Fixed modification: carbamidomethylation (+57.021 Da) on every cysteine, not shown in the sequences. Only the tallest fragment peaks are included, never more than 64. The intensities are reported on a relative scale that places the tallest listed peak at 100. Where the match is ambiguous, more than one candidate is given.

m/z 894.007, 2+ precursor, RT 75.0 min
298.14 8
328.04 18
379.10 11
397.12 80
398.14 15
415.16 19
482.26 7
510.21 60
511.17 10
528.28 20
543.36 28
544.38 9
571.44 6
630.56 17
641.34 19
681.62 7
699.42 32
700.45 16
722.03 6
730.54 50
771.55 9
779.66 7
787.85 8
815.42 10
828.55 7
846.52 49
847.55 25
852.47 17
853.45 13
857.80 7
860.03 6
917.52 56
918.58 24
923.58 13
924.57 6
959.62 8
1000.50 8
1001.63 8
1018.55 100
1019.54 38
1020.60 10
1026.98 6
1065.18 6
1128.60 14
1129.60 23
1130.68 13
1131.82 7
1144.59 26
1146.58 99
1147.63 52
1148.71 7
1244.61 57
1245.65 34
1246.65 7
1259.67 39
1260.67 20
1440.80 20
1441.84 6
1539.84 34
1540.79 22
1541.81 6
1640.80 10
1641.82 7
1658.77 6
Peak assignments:
543.36 → y5
699.42 → y6
846.52 → y7
917.52 → y8
1018.55 → y9
1146.58 → y10
1259.67 → y11
630.56 → y11++
730.54 → y13++
787.85 → y14++
328.04 → b3
415.16 → b4
528.28 → b5
641.34 → b6
1244.61 → b11
1440.80 → b13
1539.84 → b14
1640.80 → b15
828.55 → y7-H2O
1000.50 → y9-H2O
1128.60 → y10-H2O
1129.60 → y10-NH3
397.12 → b4-H2O
510.21 → b5-H2O
852.47 → b8-H2O
923.58 → b9-H2O
398.14 → b4-H2O iso1
511.17 → b5-H2O iso1
544.38 → y5 iso1
700.45 → y6 iso1
847.55 → y7 iso1
918.58 → y8 iso1
1019.54 → y9 iso1
1130.68 → y10-NH3 iso1
1147.63 → y10 iso1
1245.65 → b11 iso1
1260.67 → y11 iso1
1540.79 → b14 iso1
1641.82 → b15 iso1
Putative peptide: (fo)-ALDSLIQTAFRPVVTK
Confidence: fairly confident
Modified residues: formylation on the N-terminus
Bond coverage: 13 of 15
Species: Trypanosoma cruzi
Order taken from the database: A1-L2, P12-V13

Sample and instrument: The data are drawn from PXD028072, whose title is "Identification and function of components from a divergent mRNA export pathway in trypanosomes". The analysed material came from Trypanosoma cruzi Dm28c. The study looks for protein interactors of the mRNA export factors TcSub2 and TceIF4AIII in Trypanosoma cruzi, to find new parts of the trypanosome mRNA maturation and export machinery. Each bait purification is paired with a wild-type control purification. The sample: strain: Dm28c; treatment: pull-down bait TcSub2. The enzyme used for digestion was trypsin. Recorded on LTQ Orbitrap XL ETD. Expect fragment mass errors of up to 0.5 m/z.